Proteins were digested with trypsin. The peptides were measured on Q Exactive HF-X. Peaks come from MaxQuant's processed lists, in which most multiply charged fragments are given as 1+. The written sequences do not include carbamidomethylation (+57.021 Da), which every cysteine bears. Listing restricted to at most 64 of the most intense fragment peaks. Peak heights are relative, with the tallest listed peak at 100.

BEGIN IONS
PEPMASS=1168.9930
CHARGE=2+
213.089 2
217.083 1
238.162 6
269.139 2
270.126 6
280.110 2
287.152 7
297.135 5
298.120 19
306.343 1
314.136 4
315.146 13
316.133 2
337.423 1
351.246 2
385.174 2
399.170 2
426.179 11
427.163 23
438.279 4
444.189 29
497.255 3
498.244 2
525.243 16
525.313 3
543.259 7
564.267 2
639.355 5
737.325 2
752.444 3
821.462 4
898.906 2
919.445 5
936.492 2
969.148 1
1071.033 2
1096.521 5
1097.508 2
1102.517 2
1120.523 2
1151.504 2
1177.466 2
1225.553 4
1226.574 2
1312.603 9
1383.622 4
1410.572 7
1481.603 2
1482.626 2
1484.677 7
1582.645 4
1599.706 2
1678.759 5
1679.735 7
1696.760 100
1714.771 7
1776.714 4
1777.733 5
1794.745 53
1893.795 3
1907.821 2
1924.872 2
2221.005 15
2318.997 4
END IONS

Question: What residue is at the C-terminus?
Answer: Arginine (R).

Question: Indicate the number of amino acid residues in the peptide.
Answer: 20 residues long.

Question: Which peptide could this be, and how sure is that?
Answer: QWEVPDTASECDS[Phospho]LNSSIGR[Label:13C(6)] - very high

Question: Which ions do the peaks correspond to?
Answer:
ion	m/z
y2+	238.162
y3+	351.246
y4+	438.279
y5+	525.313
y6+	639.355
y7+	752.444
y8+	919.445
y12+	1410.572
y13+	1481.603
y14+	1582.645
y16+	1794.745
y17+	1893.795
b2+	315.146
b3+	444.189
b4+	543.259
y8-H3PO4+	821.462
y9-H3PO4+	936.492
y10-H3PO4+	1096.521
y10-NH3+	1177.466
y11-H3PO4+	1225.553
y12-H3PO4+	1312.603
y13-H3PO4+	1383.622
y14-H3PO4+	1484.677
y15-H3PO4+	1599.706
y16-H3PO4+	1696.760
y16-H2O+	1776.714
y18-H3PO4+	1924.872
b2-H2O+	297.135
b2-NH3+	298.120
b3-H2O+	426.179
b3-NH3+	427.163
b4-H2O+	525.243
b6-H2O+	737.325
a2+	287.152
internal PD	213.089
internal DT	217.083
internal PDT	314.136
internal WE	316.133
internal PDTA	385.174

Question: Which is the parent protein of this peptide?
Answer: Stromal interaction molecule 2 (STIM2, Q9P246), residues 587 to 606.

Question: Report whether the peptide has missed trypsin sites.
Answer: No missed sites.

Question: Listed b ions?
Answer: b2, b3 and b4.